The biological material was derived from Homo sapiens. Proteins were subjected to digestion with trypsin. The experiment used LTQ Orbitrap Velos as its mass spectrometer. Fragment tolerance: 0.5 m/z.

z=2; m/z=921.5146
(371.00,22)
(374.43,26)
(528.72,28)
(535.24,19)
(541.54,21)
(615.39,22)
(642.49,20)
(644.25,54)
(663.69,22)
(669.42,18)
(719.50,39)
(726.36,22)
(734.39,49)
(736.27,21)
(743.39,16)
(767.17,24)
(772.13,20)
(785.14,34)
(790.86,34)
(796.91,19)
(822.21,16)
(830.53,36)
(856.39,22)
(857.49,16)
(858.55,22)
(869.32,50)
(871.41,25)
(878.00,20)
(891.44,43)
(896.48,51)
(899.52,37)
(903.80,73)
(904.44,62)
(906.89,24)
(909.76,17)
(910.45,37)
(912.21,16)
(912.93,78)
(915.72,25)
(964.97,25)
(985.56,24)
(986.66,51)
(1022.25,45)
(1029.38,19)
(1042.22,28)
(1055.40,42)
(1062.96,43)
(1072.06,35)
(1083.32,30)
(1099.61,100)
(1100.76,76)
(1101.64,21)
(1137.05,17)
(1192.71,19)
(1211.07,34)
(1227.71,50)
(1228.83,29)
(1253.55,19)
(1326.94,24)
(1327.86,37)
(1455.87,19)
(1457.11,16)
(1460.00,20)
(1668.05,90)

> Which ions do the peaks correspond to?
y6+ at 644.25, y8+ +IV at 856.39, y9+ +E at 985.56, y10+ +N at 1099.61, y11+ +K at 1227.71, y12+ +V at 1326.94, y13+ +E at 1455.87, b6+ at 615.39, b9+ +KNE at 986.66, b16+ at 1668.05, y10-H2O++ or b10-H2O++ at 541.54, b7-NH3+ or y7-NH3+ at 726.36, b7+ or y7+ at 743.39, precursor-H2O++ at 912.93, y10+ isotope at 1100.76, y11+ isotope at 1228.83

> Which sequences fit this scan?
#1 ASEVEVKNEIVANVGKR (firm, 99%)